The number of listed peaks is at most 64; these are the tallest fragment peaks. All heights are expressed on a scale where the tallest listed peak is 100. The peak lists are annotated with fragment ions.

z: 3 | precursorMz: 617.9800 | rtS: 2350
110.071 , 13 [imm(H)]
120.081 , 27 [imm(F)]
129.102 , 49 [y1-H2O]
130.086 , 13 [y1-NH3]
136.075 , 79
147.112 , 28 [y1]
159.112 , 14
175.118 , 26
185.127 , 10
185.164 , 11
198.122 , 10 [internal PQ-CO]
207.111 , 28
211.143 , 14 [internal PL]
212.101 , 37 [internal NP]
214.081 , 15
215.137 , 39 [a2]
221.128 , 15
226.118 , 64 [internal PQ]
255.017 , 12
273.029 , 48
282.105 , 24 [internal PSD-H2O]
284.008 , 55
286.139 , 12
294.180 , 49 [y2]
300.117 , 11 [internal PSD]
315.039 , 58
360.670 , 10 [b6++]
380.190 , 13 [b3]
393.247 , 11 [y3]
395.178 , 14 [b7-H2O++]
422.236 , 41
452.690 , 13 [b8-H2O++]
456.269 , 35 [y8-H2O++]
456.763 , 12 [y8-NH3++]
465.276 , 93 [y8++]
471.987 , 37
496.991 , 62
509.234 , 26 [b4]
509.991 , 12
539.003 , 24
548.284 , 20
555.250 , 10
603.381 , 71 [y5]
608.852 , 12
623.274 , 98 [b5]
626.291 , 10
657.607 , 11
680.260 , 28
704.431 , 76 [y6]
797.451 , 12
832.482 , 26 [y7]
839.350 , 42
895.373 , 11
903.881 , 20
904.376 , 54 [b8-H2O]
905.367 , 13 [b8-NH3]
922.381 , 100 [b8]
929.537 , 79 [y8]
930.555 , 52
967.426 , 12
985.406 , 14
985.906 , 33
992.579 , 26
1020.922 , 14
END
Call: LEHENPSDPQTPLVFK selected as M+1
Confidence: 0.90
PTMs: none; Calculated mass: 1849.9210 Da; Explained intensity: 56%; Bond coverage: 11 of 15; Protein match: Presequence protease, mitochondrial (PITRM1, Q5JRX3); Species: Homo sapiens; Neutral mass: 1850.918 Da (M+1 peak)

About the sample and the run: Biological source: Homo sapiens. Enzymatic digestion was performed using trypsin. Fragmentation = HCD.